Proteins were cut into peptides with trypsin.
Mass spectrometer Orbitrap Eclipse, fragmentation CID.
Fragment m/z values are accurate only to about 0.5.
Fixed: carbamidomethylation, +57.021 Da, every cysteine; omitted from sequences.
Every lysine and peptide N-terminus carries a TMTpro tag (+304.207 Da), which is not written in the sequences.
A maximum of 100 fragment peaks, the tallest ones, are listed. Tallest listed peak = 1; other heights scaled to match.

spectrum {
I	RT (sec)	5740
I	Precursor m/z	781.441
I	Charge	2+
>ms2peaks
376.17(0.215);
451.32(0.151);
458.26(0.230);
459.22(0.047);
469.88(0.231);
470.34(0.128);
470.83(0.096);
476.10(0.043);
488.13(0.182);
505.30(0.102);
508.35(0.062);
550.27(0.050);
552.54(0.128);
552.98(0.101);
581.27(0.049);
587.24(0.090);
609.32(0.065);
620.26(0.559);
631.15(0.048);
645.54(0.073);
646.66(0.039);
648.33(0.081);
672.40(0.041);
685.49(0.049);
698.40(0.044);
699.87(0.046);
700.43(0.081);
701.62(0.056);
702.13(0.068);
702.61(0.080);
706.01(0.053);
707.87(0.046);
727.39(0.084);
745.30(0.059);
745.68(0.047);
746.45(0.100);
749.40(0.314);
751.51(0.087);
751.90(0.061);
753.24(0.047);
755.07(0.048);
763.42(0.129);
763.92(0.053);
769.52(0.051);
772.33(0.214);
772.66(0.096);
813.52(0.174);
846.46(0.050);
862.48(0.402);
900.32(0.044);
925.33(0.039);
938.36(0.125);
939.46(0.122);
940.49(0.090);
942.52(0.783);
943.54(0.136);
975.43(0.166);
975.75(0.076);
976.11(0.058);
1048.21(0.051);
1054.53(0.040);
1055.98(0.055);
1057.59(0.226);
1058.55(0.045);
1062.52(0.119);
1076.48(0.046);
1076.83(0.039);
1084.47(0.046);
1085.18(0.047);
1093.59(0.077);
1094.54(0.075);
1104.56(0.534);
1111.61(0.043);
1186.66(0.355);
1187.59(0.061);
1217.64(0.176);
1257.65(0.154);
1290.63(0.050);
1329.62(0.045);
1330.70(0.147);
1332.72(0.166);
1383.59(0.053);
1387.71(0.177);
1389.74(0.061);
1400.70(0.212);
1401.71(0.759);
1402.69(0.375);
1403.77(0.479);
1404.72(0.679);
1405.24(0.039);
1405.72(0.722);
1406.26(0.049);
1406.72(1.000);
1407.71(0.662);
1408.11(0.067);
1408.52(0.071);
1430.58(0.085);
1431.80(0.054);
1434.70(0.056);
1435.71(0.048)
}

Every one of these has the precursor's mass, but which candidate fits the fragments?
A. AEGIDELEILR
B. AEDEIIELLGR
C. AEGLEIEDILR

B, namely AEDEIIELLGR. Series b and y, matched ions: 6 for A, 17 for B and 6 for C.

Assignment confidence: 99%
What each peak is: b1 376.17; y4 458.26; y4 isotope 459.22; b2 505.30; y5 587.24; b3 620.26; y6 700.43; b4 749.40; prec-H2O²⁺ 772.33; y7 813.52; b5 862.48; y8 942.52; y8 isotope 943.54; b6 975.43; y9 1057.59; y9 isotope 1058.55; b7 1104.56; y10 1186.66; y10 isotope 1187.59; b8 1217.64; b9 1330.70; b10 1387.71